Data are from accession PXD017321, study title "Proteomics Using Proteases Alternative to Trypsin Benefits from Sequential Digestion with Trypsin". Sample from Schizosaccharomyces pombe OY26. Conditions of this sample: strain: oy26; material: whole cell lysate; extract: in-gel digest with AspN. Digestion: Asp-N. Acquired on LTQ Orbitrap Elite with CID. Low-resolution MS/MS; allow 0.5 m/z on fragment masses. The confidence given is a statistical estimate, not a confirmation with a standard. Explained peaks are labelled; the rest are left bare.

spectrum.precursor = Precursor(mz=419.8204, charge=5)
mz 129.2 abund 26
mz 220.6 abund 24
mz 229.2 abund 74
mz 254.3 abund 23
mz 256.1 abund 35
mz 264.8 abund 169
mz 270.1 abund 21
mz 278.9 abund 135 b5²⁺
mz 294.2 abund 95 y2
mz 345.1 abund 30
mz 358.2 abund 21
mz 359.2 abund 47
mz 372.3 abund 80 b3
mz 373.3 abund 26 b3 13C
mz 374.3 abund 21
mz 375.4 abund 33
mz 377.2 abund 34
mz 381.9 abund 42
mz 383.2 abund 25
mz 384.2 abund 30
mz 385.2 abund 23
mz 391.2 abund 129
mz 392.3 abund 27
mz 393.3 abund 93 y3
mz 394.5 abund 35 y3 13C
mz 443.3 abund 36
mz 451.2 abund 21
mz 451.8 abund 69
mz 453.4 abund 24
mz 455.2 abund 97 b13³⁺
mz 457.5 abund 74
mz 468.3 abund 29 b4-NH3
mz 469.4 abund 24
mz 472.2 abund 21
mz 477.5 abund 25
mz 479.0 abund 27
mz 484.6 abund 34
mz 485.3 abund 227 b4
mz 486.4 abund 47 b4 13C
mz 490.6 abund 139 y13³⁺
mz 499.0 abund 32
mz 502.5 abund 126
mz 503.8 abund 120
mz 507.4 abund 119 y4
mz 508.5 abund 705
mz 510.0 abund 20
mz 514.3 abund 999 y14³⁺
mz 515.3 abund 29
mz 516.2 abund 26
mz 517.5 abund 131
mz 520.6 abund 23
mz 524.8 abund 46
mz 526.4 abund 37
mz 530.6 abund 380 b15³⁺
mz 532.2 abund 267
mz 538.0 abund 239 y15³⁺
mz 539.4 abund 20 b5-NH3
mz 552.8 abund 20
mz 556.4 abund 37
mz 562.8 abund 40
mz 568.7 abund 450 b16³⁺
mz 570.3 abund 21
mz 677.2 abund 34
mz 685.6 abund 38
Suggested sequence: DKQLAAVFHTHGGPENVKF, secure
PTMs: none
Molecular formula: C95H143N27O27
Precursor error: +0.5 ppm
Matched intensity: 52%
Bonds covered: 8 of 18
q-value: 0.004
Source protein: Alcohol dehydrogenase (adh1, P00332)
Location: 5-23
Neutral mass: 2094.066 Da
Residues whose order the peaks leave open: D1-Q3, V7-G13, P14-E15, K18-F19